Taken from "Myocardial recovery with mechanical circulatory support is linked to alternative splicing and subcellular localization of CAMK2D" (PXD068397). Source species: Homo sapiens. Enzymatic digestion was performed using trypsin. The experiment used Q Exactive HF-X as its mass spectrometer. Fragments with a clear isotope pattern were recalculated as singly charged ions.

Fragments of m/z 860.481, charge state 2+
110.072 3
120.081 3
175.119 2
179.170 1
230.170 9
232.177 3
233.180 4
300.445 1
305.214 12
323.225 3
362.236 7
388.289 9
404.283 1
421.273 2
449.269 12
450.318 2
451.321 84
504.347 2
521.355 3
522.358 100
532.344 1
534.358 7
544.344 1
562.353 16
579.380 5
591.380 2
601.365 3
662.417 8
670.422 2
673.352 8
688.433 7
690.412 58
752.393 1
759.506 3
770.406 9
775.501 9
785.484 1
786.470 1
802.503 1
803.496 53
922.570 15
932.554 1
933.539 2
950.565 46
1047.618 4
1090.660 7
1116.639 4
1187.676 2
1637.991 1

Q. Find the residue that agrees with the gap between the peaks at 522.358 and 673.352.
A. The spacing of 150.994 matches cysteine (C) with trioxidation, whose residue mass is 150.994.

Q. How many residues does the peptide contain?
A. 10 residues long.

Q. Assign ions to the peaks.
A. y1 = 451.321, y2 = 522.358, y3 = 673.352, y4 = 770.406, b1 = 362.236, b2 = 449.269, b3 = 562.353, b4 = 690.412, b5 = 803.496, b6 = 950.565, b7 = 1047.618, y2-H2O = 504.347, y4-H2O = 752.393, b3-H2O = 544.344, b5-H2O = 785.484, b5-NH3 = 786.470, b6-H2O = 932.554, b6-NH3 = 933.539, a2 = 421.273, a3 = 534.358, a4 = 662.417, a5 = 775.501, a6 = 922.570, immonium F = 120.081, tag ion = 305.214

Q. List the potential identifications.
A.
- (tmtpro)-GSLQLFPC(triox)AK(tmtpro) [0.90]